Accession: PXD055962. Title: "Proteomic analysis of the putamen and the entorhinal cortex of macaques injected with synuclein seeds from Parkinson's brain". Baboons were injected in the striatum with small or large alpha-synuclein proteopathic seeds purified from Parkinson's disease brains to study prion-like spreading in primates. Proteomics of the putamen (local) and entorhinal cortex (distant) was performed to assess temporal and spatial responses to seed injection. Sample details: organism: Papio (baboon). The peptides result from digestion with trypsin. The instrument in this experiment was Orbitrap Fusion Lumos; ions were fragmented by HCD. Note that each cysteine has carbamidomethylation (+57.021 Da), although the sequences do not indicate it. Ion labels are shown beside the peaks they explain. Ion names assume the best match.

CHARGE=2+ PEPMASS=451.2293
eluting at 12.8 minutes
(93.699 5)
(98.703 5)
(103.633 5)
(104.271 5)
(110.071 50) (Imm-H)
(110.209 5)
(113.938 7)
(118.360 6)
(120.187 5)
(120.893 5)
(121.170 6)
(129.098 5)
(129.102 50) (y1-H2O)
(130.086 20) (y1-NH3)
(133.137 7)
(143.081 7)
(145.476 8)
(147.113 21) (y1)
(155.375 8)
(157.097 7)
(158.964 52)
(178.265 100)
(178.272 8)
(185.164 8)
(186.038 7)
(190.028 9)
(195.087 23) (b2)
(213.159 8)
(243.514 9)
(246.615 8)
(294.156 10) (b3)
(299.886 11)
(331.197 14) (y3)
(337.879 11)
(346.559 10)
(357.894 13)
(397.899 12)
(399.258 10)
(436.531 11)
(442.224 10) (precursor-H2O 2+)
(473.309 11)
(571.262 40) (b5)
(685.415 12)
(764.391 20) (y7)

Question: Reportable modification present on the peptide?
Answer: No, nothing to report.

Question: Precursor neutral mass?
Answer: 900.444 Da, found by subtracting 1.00728 from the m/z and multiplying the difference by 2.

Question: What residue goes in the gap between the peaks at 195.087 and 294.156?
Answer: Peak-to-peak difference 99.069; matches valine (V), residue mass 99.068.

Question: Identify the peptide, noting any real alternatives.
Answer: HGVYNPSK [very high, 99%]

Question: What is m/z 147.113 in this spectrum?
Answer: m/z 147.113 is assigned as y1, that is, the last residue (K), charge 1+.

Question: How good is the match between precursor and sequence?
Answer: The error is -1.5 ppm, given a calculated m/z of 451.2300.

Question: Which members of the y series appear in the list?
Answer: y1, y3 and y7.